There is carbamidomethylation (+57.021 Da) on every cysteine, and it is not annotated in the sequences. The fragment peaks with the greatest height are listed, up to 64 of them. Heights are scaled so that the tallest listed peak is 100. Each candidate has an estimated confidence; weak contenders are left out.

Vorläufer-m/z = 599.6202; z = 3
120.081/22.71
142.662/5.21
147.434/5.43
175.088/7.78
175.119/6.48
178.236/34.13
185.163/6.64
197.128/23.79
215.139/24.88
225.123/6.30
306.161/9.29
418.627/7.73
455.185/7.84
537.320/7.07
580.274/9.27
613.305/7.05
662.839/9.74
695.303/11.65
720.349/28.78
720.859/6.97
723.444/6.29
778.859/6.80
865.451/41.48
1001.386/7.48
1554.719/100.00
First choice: EIDDVNRLFDEFER [0.99]
PTMs: none
Cleavages seen: 7 of 13
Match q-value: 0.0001
Precursor neutral mass: 1795.839 Da
Annotated peaks: 120.081 imm. F; 175.119 y1; 215.139 a2; 225.123 b2-18; 455.185 b4-18; 580.274 y4; 613.305 y9(2+); 662.839 y10(2+); 695.303 y5; 720.349 y11(2+); 1554.719 y12

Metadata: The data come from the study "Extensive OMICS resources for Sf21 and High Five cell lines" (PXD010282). Organisms in this study: Spodoptera frugiperda and Trichoplusia ni. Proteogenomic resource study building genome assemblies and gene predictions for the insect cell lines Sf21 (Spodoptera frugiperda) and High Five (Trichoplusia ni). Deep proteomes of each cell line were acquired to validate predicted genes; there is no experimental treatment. The sample: strain: High Five; material: cells; extract: tryptic peptides, high pH reversed-phase prefractionated; method: MaxQuant Andromeda peak list, HCD FTMS. Proteolytic enzyme: trypsin. Note that fragments of known charge are reported as if singly charged.